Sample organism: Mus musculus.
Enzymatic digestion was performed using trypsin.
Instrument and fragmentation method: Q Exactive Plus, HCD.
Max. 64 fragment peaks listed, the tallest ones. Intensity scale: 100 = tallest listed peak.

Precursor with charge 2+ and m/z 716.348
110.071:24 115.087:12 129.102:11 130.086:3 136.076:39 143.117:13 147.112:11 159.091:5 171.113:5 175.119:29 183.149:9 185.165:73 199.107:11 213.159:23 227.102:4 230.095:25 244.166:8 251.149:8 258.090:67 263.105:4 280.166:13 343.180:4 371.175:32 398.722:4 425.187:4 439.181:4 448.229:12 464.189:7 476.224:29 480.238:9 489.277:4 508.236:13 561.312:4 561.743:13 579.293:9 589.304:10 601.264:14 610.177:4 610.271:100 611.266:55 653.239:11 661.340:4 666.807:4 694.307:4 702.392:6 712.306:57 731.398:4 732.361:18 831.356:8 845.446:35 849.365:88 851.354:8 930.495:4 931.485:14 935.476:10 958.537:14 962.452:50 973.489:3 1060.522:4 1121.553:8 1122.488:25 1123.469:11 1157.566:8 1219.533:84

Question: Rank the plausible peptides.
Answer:
1) VLPC(+57.02)LHTFC(+57.02)ER, 99%

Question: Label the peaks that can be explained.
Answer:
110.071,Imm-H
175.119,y1
185.165,a2
213.159,b2
230.095,int(PC(+57.02)-CO)
251.149,int(LH)
258.090,int(PC(+57.02))
371.175,int(LPC(+57.02))
425.187,y6++
464.189,y3
508.236,int(PC(+57.02)LH)
561.743,y8++
601.264,y9-H2O++
610.271,y9++
611.266,y4
666.807,y10++
712.306,y5
831.356,y6-H2O
849.365,y6
962.452,y7
1122.488,y8
1219.533,y9

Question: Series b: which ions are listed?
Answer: b2.

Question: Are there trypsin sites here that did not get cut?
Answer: No site was missed.

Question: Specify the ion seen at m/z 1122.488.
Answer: That peak, m/z 1122.488, is y8: the last 8 residues (CLHTFCER), charge 1+.

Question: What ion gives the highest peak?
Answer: Peak at m/z 610.271, assigned y9++: the last 9 residues (PCLHTFCER), charge 2+.